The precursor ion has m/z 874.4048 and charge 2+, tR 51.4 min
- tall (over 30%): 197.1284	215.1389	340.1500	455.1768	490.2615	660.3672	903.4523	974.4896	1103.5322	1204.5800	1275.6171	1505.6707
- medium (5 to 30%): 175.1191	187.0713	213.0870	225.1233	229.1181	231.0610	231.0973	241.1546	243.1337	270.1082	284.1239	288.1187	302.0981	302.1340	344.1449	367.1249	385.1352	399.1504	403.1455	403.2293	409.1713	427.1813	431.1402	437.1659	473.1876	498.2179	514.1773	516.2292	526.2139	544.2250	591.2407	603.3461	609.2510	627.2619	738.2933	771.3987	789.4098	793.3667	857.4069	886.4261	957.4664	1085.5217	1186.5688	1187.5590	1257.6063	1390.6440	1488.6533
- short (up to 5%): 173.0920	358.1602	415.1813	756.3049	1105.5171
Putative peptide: ELDDATEANEGLSREV
Probability correct: 99%
Modifications: none | Monoisotopic mass: 1746.7908 Da | Mass error: +2.4 ppm | Intensity explained: 85% | Bond coverage: 12 of 15 | Protein: Myosin-10 (MYH10, P35580) | Observed mass: 1746.795 Da | Order not fixed by the main ion series: E1-L2, R14-V16
Assigned peaks: 403.2293 y(3), 490.2615 y(4), 603.3461 y(5), 660.3672 y(6), 789.4098 y(7), 903.4523 y(8), 974.4896 y(9), 1103.5322 y(10), 1204.5800 y(11), 1275.6171 y(12), 1390.6440 y(13), 1505.6707 y(14), 243.1337 b(2), 358.1602 b(3), 473.1876 b(4), 544.2250 b(5), 229.1181 y(2)-18, 771.3987 y(7)-18, 886.4261 y(8)-17, 957.4664 y(9)-17, 1085.5217 y(10)-18, 1186.5688 y(11)-18, 1187.5590 y(11)-17, 1257.6063 y(12)-18, 1488.6533 y(14)-17, 225.1233 b(2)-18, 340.1500 b(3)-18, 455.1768 b(4)-18, 526.2139 b(5)-18, 627.2619 b(6)-18, 756.3049 b(7)-18, 215.1389 a(2), 516.2292 a(5), 173.0920 AT internal, 187.0713 DA internal, 213.0870 TE-18 internal, 231.0610 DD internal, 231.0973 TE internal, 270.1082 DAT-18 internal, 284.1239 ATE-18 internal, 288.1187 DAT internal, 302.0981 DDA internal, 302.1340 ATE internal, 344.1449 LDD internal, 403.1455 DDAT internal, 415.1813 LDDA internal

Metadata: Source species: Homo sapiens. Fragmentation = HCD.